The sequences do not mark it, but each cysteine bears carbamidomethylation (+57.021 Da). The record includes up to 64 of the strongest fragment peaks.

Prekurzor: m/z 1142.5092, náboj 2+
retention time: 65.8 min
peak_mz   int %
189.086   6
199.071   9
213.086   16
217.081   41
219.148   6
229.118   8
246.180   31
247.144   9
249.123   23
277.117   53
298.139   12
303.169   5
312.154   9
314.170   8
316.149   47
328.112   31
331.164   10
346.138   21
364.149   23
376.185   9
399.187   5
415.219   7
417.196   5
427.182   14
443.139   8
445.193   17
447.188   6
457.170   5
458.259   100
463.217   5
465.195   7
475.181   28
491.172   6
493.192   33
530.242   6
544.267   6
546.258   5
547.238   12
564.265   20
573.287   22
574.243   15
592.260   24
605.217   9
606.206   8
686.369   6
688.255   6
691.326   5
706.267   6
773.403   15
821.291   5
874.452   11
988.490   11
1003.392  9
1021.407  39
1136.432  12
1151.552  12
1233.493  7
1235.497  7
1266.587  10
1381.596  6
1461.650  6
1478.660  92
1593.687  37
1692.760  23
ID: FESEVVDPDDYNTSLDPDVK, probability 99%
Precursor mass error: -1.2 ppm | Matched intensity: 83% | Cleavages seen: 16 of 19 | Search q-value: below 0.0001 | Taxon: Phaeocystis antarctica | Observed mass: 2283.004 Da
Fragment annotation: 189.086: internal-TS; 199.071: internal-ES-H2O; 213.086: internal-DP; 217.081: internal-ES; 229.118: internal-EV; 246.180: y2; 249.123: a2; 277.117: b2; 298.139: internal-SEV-H2O; 312.154: internal-VDP; 314.170: internal-VVD; 316.149: internal-SEV; 328.112: internal-DPD; 346.138: b3-H2O; 364.149: b3; 415.219: internal-SEVV; 417.196: internal-TSLD; 427.182: internal-VDPD; 443.139: internal-DPDD; 445.193: internal-ESEV; 458.259: y4; 465.195: a4; 475.181: b4-H2O; 491.172: internal-PDDY; 493.192: b4; 564.265: a5; 573.287: y5; 574.243: b5-H2O; 592.260: b5; 605.217: internal-PDDYN; 686.369: y6; 691.326: b6; 706.267: internal-PDDYNT; 773.403: y7; 874.452: y8; 988.490: y9; 1151.552: y10; 1266.587: y11; 1381.596: y12; 1478.660: y13; 1593.687: y14; 1692.760: y15

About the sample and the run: This sample is of Phaeocystis antarctica origin. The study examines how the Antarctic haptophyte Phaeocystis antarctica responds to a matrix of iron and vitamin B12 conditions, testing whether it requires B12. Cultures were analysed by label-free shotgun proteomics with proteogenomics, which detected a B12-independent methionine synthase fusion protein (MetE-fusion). The protease here was trypsin. The experiment used Q Exactive as its mass spectrometer.